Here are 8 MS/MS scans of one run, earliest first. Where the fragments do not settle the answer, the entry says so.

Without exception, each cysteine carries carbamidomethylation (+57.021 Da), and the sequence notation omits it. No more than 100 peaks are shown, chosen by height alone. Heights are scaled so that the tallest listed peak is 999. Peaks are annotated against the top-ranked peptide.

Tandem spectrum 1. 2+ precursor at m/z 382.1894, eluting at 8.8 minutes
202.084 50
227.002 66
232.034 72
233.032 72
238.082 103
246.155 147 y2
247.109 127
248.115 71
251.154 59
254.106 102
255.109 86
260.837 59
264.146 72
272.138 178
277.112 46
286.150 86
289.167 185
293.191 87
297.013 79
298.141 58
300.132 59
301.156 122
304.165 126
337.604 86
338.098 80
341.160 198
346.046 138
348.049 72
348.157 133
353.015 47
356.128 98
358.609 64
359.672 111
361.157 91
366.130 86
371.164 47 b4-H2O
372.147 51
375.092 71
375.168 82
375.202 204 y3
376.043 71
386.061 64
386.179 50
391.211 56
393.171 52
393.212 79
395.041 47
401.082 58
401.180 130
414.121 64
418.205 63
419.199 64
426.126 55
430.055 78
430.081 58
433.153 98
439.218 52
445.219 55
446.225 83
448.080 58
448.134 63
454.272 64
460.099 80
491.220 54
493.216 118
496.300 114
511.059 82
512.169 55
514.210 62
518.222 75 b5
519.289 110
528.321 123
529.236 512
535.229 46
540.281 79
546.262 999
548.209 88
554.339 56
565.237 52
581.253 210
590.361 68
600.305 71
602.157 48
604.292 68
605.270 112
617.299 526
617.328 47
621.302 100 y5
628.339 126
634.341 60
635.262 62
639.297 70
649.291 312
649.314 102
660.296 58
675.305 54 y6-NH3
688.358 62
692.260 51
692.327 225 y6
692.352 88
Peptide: AAT[Dehydrated]YEAR (speculative)
Precursor neutral mass: 762.364 Da

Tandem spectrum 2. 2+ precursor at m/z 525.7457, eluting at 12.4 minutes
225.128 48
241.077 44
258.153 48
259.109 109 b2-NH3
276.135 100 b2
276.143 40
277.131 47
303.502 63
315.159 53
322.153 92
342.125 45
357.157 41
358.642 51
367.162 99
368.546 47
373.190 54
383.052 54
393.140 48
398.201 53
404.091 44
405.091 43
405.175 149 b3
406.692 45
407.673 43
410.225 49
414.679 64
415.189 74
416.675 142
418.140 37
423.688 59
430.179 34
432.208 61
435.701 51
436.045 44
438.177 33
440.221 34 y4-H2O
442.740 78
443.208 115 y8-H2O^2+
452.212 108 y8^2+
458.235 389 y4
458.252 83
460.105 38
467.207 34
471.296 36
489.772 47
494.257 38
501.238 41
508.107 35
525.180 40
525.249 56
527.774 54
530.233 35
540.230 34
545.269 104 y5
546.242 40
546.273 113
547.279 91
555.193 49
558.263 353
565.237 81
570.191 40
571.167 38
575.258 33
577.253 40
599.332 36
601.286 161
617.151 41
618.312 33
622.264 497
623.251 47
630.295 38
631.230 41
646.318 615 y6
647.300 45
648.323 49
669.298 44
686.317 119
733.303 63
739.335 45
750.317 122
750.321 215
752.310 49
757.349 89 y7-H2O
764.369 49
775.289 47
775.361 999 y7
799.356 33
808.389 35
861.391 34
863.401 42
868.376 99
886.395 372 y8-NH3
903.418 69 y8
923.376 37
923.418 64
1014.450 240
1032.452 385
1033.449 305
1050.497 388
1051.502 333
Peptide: FQETSPEGR (firm)
Monoisotopic mass: 1049.4778 Da; Intensity explained: 32%; Backbone bonds with an ion: 5 of 8; Precursor neutral mass: 1049.477 Da; Order taken from the database: P6-R9

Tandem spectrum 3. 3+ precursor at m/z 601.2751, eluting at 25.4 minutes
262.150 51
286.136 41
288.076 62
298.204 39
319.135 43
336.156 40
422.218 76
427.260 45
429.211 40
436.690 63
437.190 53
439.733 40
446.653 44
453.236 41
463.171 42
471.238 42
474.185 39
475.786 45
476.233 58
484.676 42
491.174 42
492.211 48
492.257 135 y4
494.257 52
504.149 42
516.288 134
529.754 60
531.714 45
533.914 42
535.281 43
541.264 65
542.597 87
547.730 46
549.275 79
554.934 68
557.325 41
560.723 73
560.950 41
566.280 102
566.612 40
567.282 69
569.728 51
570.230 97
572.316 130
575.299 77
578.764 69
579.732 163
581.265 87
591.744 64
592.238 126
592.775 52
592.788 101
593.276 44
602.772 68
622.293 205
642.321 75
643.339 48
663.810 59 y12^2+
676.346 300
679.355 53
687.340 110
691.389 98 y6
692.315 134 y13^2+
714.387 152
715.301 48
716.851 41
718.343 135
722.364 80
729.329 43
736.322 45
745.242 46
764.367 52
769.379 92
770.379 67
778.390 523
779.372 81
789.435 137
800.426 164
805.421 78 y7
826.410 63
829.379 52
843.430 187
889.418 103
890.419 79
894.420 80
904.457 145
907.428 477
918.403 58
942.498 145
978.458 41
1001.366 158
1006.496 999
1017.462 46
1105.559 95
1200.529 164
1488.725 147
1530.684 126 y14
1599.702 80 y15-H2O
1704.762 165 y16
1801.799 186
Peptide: PSSFGDDGFSNAKPYGR (fair)
Precursor neutral mass: 1800.803 Da

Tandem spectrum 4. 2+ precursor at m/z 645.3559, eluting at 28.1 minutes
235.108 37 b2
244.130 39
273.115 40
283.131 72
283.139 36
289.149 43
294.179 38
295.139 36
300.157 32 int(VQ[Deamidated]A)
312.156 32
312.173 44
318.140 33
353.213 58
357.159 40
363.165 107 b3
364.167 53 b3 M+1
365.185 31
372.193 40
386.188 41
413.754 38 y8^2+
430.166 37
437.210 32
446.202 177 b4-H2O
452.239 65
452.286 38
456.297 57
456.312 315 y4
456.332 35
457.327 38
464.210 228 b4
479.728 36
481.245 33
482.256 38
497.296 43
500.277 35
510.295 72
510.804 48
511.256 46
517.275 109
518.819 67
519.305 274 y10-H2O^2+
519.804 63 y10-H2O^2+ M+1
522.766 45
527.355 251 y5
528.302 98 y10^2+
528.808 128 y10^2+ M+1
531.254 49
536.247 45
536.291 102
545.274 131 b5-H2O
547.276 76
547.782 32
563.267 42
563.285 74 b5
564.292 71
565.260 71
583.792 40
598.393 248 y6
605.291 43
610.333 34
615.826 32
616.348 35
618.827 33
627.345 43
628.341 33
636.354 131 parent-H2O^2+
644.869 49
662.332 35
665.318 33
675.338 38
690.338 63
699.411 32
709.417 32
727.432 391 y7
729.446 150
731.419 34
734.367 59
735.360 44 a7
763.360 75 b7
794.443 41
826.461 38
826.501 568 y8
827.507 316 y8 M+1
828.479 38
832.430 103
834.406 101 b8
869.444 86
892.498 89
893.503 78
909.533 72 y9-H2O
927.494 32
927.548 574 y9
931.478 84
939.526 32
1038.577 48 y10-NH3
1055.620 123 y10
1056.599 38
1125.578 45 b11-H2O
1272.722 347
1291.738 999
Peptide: YAQTVQ[Deamidated]AAPLVK (firm)
Monoisotopic mass: 1288.7027 Da; Intensity explained: 50%; Backbone bonds with an ion: 7 of 11; Precursor neutral mass: 1288.697 Da; Order taken from the database: Y1-A2, P9-K12

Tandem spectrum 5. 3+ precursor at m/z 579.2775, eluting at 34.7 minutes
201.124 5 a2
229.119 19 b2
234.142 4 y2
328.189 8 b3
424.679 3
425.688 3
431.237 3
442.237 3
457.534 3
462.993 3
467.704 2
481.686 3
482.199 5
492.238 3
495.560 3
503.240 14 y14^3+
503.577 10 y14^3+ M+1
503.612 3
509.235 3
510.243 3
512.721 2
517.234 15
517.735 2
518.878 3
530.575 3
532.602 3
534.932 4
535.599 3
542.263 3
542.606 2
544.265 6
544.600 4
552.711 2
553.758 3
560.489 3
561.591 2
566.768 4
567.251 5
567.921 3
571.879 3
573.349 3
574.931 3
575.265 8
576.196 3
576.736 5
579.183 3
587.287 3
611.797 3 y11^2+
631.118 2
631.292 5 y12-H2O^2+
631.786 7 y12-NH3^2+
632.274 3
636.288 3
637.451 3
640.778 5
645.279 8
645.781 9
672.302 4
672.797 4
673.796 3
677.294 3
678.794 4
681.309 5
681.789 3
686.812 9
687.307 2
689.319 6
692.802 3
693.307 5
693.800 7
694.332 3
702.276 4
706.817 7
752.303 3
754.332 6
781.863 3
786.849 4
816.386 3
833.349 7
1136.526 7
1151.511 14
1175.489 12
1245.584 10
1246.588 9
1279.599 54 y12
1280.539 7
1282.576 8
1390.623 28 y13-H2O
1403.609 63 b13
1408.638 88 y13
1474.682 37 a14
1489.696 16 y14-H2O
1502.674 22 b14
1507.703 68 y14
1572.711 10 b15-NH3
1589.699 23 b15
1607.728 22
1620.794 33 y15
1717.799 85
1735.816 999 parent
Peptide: DLVEGAPQNVVENVSK and a calcium ion in place of two protons (+37.947 Da), position not fixed by the fragments (tentative)
Precursor neutral mass: 1734.811 Da

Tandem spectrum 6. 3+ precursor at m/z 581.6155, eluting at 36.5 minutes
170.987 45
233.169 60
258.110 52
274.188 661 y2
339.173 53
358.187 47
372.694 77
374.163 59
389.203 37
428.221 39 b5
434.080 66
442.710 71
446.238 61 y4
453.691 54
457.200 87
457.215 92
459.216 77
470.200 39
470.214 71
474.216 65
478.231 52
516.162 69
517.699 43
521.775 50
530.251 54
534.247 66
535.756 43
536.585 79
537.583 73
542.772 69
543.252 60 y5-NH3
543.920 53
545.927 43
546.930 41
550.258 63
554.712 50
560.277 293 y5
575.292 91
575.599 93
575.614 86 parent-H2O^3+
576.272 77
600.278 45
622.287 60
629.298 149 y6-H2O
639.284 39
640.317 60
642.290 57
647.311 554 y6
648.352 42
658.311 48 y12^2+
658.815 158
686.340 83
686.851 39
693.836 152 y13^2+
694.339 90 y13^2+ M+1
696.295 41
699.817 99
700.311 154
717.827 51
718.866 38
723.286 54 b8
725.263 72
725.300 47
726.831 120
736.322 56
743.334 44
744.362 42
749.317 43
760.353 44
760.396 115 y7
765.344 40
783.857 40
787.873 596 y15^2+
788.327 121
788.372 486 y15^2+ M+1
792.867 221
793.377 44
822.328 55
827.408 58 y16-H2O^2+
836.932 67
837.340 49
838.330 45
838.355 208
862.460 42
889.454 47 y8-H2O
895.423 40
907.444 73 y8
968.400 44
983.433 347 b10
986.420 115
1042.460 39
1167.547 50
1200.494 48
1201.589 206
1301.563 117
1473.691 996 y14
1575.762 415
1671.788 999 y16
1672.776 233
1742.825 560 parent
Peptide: APTSADSALFLSNGDVR with a sodium ion in place of a proton (+21.982 Da) (unlocalised) (good)
Precursor neutral mass: 1741.825 Da

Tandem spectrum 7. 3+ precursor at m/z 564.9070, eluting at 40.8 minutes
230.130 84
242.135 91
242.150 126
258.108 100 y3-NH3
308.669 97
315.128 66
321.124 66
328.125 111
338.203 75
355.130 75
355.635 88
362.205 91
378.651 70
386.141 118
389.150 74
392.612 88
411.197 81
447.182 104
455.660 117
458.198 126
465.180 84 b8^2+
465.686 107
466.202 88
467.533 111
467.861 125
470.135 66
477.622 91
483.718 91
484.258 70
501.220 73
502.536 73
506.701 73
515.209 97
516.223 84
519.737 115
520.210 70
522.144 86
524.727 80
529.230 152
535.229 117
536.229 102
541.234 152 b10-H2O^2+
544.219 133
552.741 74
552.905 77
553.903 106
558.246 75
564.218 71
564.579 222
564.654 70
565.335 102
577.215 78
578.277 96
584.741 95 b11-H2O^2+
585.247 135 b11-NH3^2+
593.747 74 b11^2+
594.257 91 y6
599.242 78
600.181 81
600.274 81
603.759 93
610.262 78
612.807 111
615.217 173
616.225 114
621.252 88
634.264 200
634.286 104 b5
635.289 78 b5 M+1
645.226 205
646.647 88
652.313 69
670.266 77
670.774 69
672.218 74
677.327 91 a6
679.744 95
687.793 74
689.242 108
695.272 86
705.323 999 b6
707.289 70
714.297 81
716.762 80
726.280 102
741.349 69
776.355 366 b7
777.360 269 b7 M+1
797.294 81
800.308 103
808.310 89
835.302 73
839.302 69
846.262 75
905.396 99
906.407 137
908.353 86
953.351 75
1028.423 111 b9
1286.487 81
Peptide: KQDDFAAEVASMTGQA and an aluminium ion in place of three protons (+23.958 Da), position not fixed by the fragments (good)
Precursor neutral mass: 1691.699 Da

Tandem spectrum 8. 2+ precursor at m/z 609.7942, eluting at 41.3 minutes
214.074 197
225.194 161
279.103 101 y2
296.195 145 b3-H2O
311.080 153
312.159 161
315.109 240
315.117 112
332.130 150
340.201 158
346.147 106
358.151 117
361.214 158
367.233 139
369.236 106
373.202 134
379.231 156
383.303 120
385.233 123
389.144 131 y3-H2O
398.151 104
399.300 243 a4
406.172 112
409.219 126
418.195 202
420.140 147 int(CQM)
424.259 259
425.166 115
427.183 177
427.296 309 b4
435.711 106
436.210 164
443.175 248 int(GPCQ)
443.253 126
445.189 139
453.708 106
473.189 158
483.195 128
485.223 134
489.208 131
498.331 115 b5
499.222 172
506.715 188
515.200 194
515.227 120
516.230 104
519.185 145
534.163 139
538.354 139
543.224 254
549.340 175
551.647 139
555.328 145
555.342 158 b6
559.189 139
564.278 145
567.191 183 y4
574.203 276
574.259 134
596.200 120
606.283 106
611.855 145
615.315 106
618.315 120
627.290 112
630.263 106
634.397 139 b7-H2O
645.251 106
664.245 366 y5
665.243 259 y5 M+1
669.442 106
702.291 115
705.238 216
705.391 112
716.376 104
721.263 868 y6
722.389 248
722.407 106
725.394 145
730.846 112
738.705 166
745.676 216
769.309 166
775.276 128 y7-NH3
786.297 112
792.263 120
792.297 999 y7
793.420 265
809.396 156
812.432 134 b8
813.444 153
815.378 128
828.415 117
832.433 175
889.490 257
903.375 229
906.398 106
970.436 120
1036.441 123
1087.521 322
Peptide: LSIIAGPCQME (firm)
Monoisotopic mass: 1217.5784 Da; Intensity explained: 27%; Backbone bonds with an ion: 6 of 10; Precursor neutral mass: 1217.574 Da; Order taken from the database: L1-I4, M10-E11

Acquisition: Source species: Caulobacter vibrioides NA1000. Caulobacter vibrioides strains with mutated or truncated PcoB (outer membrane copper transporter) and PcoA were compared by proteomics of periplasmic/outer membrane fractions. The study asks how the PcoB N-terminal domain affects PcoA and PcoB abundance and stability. Recorded for this sample: strain: NA1000; medium: PYE. Digestion: trypsin. The instrument was timsTOF Pro.